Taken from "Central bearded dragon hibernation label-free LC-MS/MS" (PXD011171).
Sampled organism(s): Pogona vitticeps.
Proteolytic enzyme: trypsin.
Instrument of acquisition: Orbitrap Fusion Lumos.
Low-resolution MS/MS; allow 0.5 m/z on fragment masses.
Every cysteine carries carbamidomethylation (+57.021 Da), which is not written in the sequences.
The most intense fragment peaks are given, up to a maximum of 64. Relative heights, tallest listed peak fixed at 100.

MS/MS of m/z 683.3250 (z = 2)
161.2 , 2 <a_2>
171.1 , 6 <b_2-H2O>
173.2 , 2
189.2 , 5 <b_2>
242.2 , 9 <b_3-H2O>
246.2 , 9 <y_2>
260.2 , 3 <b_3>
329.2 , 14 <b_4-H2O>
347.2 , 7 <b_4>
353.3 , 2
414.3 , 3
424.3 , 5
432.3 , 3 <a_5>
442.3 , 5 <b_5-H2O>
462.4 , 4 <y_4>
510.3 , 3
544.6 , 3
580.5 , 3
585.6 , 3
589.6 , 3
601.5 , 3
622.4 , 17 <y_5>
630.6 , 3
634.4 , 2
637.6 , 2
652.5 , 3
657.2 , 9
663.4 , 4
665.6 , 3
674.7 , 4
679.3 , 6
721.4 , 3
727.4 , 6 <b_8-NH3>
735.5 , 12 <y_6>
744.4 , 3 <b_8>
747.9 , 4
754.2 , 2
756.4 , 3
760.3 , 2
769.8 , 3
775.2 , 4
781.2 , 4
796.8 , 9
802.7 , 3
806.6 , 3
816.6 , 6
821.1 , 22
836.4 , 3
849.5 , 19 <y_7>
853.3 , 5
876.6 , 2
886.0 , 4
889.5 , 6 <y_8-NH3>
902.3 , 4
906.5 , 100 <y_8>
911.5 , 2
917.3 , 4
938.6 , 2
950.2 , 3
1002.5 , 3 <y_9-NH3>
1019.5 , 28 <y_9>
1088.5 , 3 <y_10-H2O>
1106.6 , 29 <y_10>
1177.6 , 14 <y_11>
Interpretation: TSASIGNLCTDAR 99%
Modifications: only the fixed ones | Chemical formula: C53H92N18O22S | Mass error: +0.0 ppm | Bond coverage: 9 of 12 | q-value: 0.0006 | From protein: Myelin proteolipid protein isoform X1 (PLP1, A0ABM5EVG8) | Protein's organism: Pogona vitticeps